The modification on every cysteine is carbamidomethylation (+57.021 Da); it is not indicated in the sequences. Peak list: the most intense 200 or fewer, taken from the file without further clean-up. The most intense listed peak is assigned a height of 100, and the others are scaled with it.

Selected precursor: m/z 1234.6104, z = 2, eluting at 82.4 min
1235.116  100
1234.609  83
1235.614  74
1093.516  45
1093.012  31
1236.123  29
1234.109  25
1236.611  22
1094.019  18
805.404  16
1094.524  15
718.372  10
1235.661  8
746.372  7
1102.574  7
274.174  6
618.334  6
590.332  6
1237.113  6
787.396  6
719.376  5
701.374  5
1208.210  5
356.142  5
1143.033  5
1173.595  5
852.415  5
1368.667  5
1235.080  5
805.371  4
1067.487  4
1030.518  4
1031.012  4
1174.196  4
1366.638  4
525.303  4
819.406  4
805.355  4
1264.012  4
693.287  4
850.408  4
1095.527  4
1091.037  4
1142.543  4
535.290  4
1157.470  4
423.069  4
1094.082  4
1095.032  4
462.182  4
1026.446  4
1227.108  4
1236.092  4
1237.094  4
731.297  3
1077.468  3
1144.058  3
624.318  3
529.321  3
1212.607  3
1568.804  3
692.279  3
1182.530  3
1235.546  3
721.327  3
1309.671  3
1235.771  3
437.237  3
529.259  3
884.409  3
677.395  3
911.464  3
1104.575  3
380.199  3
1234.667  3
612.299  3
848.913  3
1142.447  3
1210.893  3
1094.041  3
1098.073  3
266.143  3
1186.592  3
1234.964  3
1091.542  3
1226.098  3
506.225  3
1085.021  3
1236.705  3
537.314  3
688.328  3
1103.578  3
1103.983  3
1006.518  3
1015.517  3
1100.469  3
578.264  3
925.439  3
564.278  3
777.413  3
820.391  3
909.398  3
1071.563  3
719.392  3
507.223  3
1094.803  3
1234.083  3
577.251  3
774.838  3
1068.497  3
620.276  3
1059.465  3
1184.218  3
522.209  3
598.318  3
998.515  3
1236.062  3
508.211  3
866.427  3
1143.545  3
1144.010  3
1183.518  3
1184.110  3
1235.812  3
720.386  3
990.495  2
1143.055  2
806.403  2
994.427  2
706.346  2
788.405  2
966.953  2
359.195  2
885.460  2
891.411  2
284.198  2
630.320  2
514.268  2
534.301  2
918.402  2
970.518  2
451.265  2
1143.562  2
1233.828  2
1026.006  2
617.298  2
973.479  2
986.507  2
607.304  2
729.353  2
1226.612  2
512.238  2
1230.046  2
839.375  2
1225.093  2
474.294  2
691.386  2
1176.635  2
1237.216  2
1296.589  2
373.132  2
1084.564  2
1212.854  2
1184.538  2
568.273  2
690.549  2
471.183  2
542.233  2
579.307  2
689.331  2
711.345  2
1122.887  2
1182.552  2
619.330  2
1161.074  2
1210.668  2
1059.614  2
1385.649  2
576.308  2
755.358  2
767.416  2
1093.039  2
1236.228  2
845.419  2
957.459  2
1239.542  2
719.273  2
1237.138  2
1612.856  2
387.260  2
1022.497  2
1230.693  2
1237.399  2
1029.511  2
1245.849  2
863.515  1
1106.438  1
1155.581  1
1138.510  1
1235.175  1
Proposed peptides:
1. IAVPSSYSPTVALDYVLDADTDR [0.99]
Mods: none; Elemental formula: C109H170N26O39; Theoretical neutral mass: 2467.2118 Da; Precursor error: -2.3 ppm; Intensity explained: 29%; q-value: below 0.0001; From protein: Integrin alpha-7 (ITGA7, Q13683); Residues: 556-578; Neutral mass: 2467.206 Da; Order not fixed by the main ion series: I1-A2, P4-S6, P9-V11, Y15-V16, D20-R23
Interpreted peaks: 1234.609 (precursor++); 1093.516 (y(20)++ M+1); 1093.012 (y(20)++); 1094.019 (y(20)++ M+2); 805.404 (b(8)+); 1094.524 (y(20)++ M+3); 718.372 (b(7)+); 1102.574 (b(11)+); 787.396 (b(8)-H2O+); 719.376 (b(7)+ M+1); 1173.595 (b(12)+); 805.371 (y(7)+); 1067.487 (y(9)+); 1366.638 (y(12)+); 1142.543 (y(21)++); 692.279 (y(6)+); 1182.530 (y(10)+); 1104.575 (b(11)+ M+2); 1226.098 (precursor-NH3++); 506.225 (y(4)+); 1103.578 (b(11)+ M+1); 777.413 (a(8)+); 577.251 (y(5)+); 1068.497 (y(9)+ M+1); 806.403 (b(8)+ M+1); 788.405 (b(8)-H2O+ M+1); 284.198 (b(3)+); 1084.564 (b(11)-H2O+); 957.459 (y(17)++); 1155.581 (b(12)-H2O+)

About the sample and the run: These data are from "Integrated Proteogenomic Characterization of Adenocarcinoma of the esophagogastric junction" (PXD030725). The biological material was derived from Homo sapiens. Protease: trypsin. Source instrument: autoflex.